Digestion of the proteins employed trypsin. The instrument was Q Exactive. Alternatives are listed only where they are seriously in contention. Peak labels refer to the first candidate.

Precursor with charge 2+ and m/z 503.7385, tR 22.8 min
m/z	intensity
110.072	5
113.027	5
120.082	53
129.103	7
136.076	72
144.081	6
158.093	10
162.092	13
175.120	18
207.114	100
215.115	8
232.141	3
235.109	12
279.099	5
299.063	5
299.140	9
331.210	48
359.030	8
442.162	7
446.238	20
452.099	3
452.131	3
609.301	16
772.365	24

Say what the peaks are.
175.120 is y1 +R | 232.141 is y2 +G | 331.210 is y3 +V | 446.238 is y4 +D | 609.301 is y5 +Y | 772.365 is y6 +Y | 235.109 is b2 +SF | 158.093 is y1-NH3 | 215.115 is y2-NH3 | 207.114 is a2 | 279.099 is YD internal | 442.162 is YYD internal | 120.082 is imm(F) | 136.076 is imm(Y)

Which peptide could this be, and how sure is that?
SFYYDVGR (almost certain, 99%)

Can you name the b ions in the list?
b2.